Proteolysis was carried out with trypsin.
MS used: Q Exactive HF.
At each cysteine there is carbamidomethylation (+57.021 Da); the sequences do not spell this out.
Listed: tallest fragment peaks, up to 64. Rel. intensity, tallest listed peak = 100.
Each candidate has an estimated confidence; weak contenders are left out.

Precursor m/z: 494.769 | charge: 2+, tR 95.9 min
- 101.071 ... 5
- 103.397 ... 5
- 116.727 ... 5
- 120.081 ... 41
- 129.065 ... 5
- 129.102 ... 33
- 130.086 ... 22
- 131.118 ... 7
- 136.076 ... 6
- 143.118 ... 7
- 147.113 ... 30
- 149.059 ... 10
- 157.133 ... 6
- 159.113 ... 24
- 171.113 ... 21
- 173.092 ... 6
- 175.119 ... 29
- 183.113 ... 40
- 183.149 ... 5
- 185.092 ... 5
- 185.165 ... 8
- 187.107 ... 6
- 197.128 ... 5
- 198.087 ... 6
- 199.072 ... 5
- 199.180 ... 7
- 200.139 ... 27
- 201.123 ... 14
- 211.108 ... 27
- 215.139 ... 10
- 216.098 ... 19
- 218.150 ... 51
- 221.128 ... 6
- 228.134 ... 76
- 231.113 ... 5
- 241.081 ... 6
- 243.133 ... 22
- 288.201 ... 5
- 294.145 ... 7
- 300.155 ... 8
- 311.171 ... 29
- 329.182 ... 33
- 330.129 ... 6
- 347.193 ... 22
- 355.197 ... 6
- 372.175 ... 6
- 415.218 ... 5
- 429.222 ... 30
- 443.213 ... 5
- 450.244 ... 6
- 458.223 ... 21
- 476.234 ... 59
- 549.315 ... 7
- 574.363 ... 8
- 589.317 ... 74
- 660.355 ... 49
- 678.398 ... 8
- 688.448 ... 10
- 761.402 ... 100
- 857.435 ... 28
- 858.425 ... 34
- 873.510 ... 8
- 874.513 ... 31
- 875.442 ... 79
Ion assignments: 761.402: y7; 875.442: y8; 228.134: b2; 589.317: y5; 476.234: y4; 218.150: y2; 660.355: y6; 858.425: y8-NH3; 129.102: y1-H2O; 329.182: b3; 429.222: y8-H2O++; 147.113: y1; 311.171: b3-H2O; 857.435: y8-H2O; 211.108: b2-NH3; 200.139: a2; 243.133: IE internal; 347.193: y3; 130.086: y1-NH3; 458.223: y4-H2O; 216.098: NT internal; 201.123: y2-NH3; 215.139: IE-CO internal; 330.129: EEA internal; 198.087: NT-H2O internal; 372.175: IEE internal; 173.092: TA internal; 443.213: AIEE internal; 415.218: TAIE internal
Best match: INTAIEEAK, probability 99%
Modifications: none | Elemental formula: C42H73N11O16 | Calculated monoisotopic mass: 987.5237 Da | Cleavages seen: 8 of 8 | From protein: Matrilin-3 (MATN3, A0A2B4SV97) | Protein positions: 114-122 | Protein's organism: Stylophora pistillata | Termini: one end was not made by the enzyme